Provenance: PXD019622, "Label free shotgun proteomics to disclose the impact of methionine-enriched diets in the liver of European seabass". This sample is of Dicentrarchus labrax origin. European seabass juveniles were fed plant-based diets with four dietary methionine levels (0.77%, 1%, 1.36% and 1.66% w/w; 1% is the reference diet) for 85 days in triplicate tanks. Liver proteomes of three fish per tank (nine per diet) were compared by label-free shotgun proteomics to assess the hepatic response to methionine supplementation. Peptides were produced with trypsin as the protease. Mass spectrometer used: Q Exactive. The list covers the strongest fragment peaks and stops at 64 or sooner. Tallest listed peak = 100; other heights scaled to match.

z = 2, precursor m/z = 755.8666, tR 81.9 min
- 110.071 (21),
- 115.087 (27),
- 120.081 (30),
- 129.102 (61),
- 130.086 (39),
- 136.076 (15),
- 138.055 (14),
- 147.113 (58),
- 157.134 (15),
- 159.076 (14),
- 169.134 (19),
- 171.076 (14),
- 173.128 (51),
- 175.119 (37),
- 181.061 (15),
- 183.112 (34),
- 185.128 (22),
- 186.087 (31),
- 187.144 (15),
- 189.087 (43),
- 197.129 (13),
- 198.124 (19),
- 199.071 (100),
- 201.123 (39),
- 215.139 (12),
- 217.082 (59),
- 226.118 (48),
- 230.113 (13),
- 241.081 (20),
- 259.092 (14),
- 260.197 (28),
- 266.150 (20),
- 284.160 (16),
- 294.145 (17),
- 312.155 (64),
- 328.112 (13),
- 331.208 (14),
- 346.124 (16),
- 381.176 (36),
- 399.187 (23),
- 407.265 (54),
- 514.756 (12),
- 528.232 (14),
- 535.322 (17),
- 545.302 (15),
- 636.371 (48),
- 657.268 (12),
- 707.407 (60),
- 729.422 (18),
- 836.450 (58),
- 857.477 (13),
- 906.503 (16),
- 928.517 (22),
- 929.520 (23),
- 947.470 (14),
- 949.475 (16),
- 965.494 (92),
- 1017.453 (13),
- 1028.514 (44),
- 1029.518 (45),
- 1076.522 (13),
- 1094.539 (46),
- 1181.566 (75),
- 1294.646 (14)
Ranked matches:
* ESLSEEEATQFLK, tentative, 50%
* ESLSEEEATQFIK, tentative, 50%
These differ only by I and L, which have the same mass.
Peak assignments for the first candidate: {"imm F": 120.081, "y1-H2O+": 129.102, "y1-NH3+": 130.086, "y1+": 147.113, "int SL-CO": 173.128, "int SL-H2O": 183.112, "a2+": 189.087, "b2-H2O+": 199.071, "int SL": 201.123, "b2+": 217.082, "int TQ": 230.113, "int EE-H2O": 241.081, "int EE": 259.092, "y2+": 260.197, "b3-H2O+": 312.155, "int SEE-H2O": 328.112, "int SEE": 346.124, "b4-H2O+": 399.187, "y3+": 407.265, "b5-H2O+": 528.232, "y4+": 535.322, "y5+": 636.371, "b6-H2O+": 657.268, "y6+": 707.407, "y7+": 836.450, "y8+": 965.494, "y9-H2O+": 1076.522, "y9+": 1094.539, "y10+": 1181.566, "y11+": 1294.646}